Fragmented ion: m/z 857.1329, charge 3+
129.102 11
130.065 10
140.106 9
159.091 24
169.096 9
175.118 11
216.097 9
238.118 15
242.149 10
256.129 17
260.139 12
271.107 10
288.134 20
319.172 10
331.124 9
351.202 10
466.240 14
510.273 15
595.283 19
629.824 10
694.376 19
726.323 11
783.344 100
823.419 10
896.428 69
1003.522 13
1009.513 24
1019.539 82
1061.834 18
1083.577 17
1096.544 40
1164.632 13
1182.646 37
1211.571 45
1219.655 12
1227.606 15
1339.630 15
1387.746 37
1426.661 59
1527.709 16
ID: VKASGPGLNTTGVPASLPVEFTIDAK
Reliability: tentative
Other possibilities: n/a
Precursor neutral mass: 2568.377 Da
Ions assigned: [(694.376, "y6+"), (823.419, "y7+"), (1019.539, "y9+"), (510.273, "y9++"), (1219.655, "y11+"), (1387.746, "y13+"), (1083.577, "b12+"), (1182.646, "b13+"), (129.102, "y1-H2O+"), (1164.632, "b13-H2O+"), (1003.522, "b21-NH3++"), (216.097, "internal-ASG"), (238.118, "internal-PAS-H2O"), (256.129, "internal-PAS")]
Further peaks fit a co-eluting peptide: WTSQDSLLGMEFSGR/2 at m/z 857.40, with y1+ 175.118, b2+ 288.134, y3+ 319.172, y4+ 466.240, y5+ 595.283, y6+ 726.323, y7+ 783.344, y8+ 896.428, y9+ 1009.513, y10+ 1096.544, y11+ 1211.571, y12+ 1339.630, y13+ 1426.661, y14+ 1527.709

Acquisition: Species listed for the study: Escherichia coli and Homo sapiens. Proteins were cut into peptides with trypsin. Fragmentation was carried out by HCD, with Orbitrap Eclipse as the instrument.